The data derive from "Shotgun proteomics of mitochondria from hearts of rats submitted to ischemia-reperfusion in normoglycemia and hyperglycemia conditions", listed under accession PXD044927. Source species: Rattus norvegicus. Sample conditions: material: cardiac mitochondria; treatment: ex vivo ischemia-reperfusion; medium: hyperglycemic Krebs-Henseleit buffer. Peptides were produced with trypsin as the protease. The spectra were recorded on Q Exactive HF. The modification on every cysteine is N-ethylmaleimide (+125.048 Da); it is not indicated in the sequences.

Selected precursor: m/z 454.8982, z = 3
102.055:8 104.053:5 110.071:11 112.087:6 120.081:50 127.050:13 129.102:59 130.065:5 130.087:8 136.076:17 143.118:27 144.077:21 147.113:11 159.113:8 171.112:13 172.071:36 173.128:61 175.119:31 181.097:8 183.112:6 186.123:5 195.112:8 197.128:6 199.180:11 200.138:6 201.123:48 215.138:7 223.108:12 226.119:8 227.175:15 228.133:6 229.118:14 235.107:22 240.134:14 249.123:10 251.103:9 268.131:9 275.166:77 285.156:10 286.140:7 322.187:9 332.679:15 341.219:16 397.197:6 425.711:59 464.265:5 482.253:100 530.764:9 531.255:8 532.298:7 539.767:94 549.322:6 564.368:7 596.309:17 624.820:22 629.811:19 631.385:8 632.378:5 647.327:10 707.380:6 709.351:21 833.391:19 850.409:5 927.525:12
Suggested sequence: NGLDLGEDARFR
How sure: 0.99
Modified residues: none; Formula: C57H91N19O20; Theoretical neutral mass: 1361.6688 Da; Mass error: +2.9 ppm; Bonds covered: 10 of 11; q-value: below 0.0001; From protein: Myosin-binding protein C, cardiac-type (Mybpc3, P56741); Protein positions: 1217-1228; Species: Rattus norvegicus; Precursor neutral mass: 1361.673 Da; Order not shown by the fragments: A9-R10
Assignments:
102.055 8 immonium E
104.053 5 ?
110.071 11 ?
112.087 6 immonium R-NH3
120.081 50 immonium F
127.050 13 ?
129.102 59 ?
130.065 5 ?
130.087 8 ?
136.076 17 ?
143.118 27 int(GL-CO)
144.077 21 a(2)
147.113 11 ?
159.113 8 ?
171.112 13 int(GL)
172.071 36 b(2)
173.128 61 ?
175.119 31 y(1)
181.097 8 ?
183.112 6 ?
186.123 5 ?
195.112 8 ?
197.128 6 ?
199.180 11 ?
200.138 6 ?
201.123 48 int(LD-CO)
215.138 7 ?
223.108 12 ?
226.119 8 ?
227.175 15 ?
228.133 6 ?
229.118 14 int(LD)
235.107 22 ?
240.134 14 ?
249.123 10 ?
251.103 9 ?
268.131 9 b(3)-NH3
275.166 77 y(4) 2+
285.156 10 b(3)
286.140 7 int(GLD)
322.187 9 y(2)
332.679 15 y(5) 2+
341.219 16 ?
397.197 6 y(6) 2+
425.711 59 y(7) 2+
464.265 5 ?
482.253 100 y(8) 2+
530.764 9 y(9)-H2O 2+
531.255 8 y(9)-NH3 2+
532.298 7 y(4)-NH3
539.767 94 y(9) 2+
549.322 6 y(4)
564.368 7 ?
596.309 17 y(10) 2+
624.820 22 y(11) 2+
629.811 19 ?
631.385 8 ?
632.378 5 ?
647.327 10 y(5)-NH3
707.380 6 ?
709.351 21 ?
833.391 19 y(7)-NH3
850.409 5 y(7)
927.525 12 ?